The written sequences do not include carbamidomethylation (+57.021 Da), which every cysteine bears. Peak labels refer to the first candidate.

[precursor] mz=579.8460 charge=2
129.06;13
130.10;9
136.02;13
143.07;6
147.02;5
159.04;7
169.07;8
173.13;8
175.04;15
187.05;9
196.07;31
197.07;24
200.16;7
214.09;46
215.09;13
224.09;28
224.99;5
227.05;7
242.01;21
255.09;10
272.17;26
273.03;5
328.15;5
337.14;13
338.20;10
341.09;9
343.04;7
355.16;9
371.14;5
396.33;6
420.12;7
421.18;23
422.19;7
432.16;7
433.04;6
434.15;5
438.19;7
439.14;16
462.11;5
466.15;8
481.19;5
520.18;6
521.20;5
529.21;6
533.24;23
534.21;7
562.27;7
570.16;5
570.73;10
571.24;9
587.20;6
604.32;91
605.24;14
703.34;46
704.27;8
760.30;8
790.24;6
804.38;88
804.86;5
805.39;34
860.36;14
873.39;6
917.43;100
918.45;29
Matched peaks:
175.04  y1
432.16  y4
533.24  y5
604.32  y6
703.34  y7
804.38  y8
917.43  y9
242.01  b2
355.16  b3
328.15  y3-NH3
587.20  y6-NH3
224.09  b2-H2O
337.14  b3-H2O
438.19  b4-H2O
439.14  b4-NH3
214.09  a2
570.73  prec-H2O^2
534.21  y5+i
605.24  y6+i
704.27  y7+i
918.45  y9+i
Candidate peptides:
- QIITVATSAVR: 99%
Modified residues: none; Elemental formula: C50H91N15O16; Calculated mass: 1157.6768 Da; Mass error: +0.5 ppm; Backbone bonds with an ion: 7 of 10; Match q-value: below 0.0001; Source protein: Ppx/GppA phosphatase (Tery_0231, Q119V5); Protein positions: 92-102; Species: Trichodesmium erythraeum; Measured neutral mass: 1157.677 Da; Order not fixed by the main ion series: Q1-I2, S8-V10

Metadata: In terms of species, the sample is from Trichodesmium erythraeum IMS101. The protein sample was treated with trypsin for digestion. Measurements were performed with Orbitrap Fusion as the instrument. Fragment m/z values are accurate only to about 0.5.